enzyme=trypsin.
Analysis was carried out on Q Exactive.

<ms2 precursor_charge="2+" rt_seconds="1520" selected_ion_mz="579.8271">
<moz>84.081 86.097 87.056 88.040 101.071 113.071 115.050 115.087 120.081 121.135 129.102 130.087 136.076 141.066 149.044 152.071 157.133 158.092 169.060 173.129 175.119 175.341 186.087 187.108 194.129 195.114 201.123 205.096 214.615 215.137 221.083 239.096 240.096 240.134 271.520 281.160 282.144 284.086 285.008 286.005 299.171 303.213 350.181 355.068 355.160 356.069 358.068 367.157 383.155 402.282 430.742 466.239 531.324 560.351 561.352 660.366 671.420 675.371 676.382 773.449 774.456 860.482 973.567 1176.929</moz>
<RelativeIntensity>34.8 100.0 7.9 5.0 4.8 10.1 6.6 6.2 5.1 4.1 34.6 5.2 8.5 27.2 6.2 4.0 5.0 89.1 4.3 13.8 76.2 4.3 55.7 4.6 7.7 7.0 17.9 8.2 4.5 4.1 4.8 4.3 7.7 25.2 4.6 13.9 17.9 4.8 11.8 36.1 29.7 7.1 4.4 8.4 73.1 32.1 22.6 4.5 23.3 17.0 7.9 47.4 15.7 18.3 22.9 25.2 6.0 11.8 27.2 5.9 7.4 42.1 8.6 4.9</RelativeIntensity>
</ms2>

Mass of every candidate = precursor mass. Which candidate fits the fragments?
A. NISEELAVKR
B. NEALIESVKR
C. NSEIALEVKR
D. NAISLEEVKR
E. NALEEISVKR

Best fit: D

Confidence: near certain
Fragment matches: y1 = 175.119, y2 = 303.213, y3 = 402.282, y4 = 531.324, y5 = 660.366, y6 = 773.449, y7 = 860.482, y7++ = 430.742, y8 = 973.567, b2 = 186.087, b3 = 299.171, b2-NH3 = 169.060, b3-H2O = 281.160, b3-NH3 = 282.144, a1 = 87.056, a2 = 158.092, internal IS-CO = 173.129, internal IS = 201.123, imm(K-NH3) = 84.081, imm(L/I) = 86.097